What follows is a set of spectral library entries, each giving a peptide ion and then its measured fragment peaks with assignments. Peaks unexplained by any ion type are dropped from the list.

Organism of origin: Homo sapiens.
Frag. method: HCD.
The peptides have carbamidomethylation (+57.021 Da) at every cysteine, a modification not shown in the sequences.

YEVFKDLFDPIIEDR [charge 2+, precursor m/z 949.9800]
  120.0815 0.18 [immonium F]
  136.0762 0.12 [immonium Y]
  175.1196 0.17 [y1]
  229.1187 0.03 [int. EV]
  265.1194 0.11 [a2]
  276.1716 0.16 [int. FK]
  290.1468 0.09 [y2]
  293.1142 0.46 [b2]
  391.1997 0.04 [int. FKD]
  392.1828 0.25 [b3]
  419.1874 0.05 [y3]
  504.2873 0.05 [int. EVFK]
  511.2567 0.05 [a4]
  532.2758 0.05 [y4]
  539.2527 0.05 [b4]
  680.8623 0.11 [y11++]
  742.4122 1.00 [y6]
  754.3970 0.10 [y12++]
  764.3644 0.04 [b6-H2O]
  782.3754 0.14 [b6]
  803.9337 0.09 [y13++]
  895.4628 0.07 [b7]
  1004.5082 0.25 [y8]
  1042.5332 0.04 [b8]
  1117.5931 0.22 [y9]
  1157.5552 0.13 [b9]
  1232.6208 0.44 [y10]
  1360.7164 0.17 [y11]
  1507.7892 0.10 [y12]
Estimated probability: 99%